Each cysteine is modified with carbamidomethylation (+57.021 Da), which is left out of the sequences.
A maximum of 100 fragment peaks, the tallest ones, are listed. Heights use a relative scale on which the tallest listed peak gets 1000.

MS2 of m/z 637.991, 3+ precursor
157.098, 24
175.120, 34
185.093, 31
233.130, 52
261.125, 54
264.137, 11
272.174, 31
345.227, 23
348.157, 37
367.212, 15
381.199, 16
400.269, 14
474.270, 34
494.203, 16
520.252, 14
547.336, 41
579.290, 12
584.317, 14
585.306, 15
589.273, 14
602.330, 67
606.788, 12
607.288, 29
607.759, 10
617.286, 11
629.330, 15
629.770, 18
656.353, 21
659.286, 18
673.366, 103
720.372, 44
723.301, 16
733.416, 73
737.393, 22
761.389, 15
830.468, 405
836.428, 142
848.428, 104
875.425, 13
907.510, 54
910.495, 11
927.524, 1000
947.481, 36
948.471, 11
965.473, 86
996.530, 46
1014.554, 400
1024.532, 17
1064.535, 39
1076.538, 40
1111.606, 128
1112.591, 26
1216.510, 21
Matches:
  SPDGHLLQVEYAQEAVR [99%]
Modifications: none
Molecular formula: C83H130N24O28
Calculated monoisotopic mass: 1910.9486 Da
Cleavages seen: 12 of 16
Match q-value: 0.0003
Observed mass: 1910.951 Da
Peptide ends: one end was not made by the enzyme
Stretches of unproven order: S1-P2, D3-H5, A15-V16
Matched peaks: a2 = 157.10, y1 = 175.12, b2 = 185.09, y3 = 345.23, y4 = 474.27, b5 = 494.20, internal PDGHL = 520.25, a6 = 579.29, y5-H2O = 584.32, y5-NH3 = 585.31, b6-H2O = 589.27, y5 = 602.33, b6 = 607.29, y6 = 673.37, b7 = 720.37, y7 = 836.43, b8 = 848.43, y8 = 965.47, y9 = 1064.54, b10 = 1076.54

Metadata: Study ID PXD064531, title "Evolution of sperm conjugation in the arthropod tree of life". Recorded for this sample: organism: Cuerna striata; material: spermatostyles (pooled from several males); extract: SDS-PAGE gel slice, in-gel tryptic digest; fraction: gel slice 4. The proteins had been digested by trypsin. Data acquired on Orbitrap Fusion Lumos.